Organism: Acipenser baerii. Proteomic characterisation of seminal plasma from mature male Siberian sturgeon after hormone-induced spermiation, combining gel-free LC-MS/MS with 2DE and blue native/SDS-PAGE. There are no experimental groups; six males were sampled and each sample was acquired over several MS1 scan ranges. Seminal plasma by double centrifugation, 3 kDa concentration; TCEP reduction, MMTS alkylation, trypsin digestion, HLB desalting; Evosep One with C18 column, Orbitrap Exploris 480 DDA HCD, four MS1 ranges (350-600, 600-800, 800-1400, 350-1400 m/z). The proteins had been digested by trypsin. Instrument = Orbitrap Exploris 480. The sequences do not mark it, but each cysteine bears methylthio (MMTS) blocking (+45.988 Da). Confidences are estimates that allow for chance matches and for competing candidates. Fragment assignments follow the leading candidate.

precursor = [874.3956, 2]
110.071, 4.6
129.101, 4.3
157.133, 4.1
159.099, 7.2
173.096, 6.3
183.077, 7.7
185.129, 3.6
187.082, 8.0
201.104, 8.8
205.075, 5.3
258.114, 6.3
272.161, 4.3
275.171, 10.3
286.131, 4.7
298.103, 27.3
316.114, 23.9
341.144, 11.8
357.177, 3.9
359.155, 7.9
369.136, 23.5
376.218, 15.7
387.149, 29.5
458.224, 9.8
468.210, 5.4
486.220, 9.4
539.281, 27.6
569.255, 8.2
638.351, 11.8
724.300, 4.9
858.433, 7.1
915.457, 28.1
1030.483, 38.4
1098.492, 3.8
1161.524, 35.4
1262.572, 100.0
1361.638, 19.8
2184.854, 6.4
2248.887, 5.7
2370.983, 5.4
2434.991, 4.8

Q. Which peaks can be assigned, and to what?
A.
y3	275.171
y4	376.218
y5	539.281
y6	638.351
y8	858.433
y9	915.457
y10	1030.483
y11	1161.524
y12	1262.572
y13	1361.638
b3	316.114
b4	387.149
b5	486.220
y1-H2O	129.101
b2-H2O	183.077
b3-H2O	298.103
b4-H2O	369.136
b5-H2O	468.210
b6-H2O	569.255
a4	359.155
a5	458.224
int. AVT	272.161
int. ADAV	357.177

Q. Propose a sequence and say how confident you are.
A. EADAVTMDGGYVYTAGK
Confidence: almost certain, 99%

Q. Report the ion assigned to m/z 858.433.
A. m/z 858.433 represents y8, namely the last 8 residues (GYVYTAGK), charge 1+.

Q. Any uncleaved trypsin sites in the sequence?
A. None.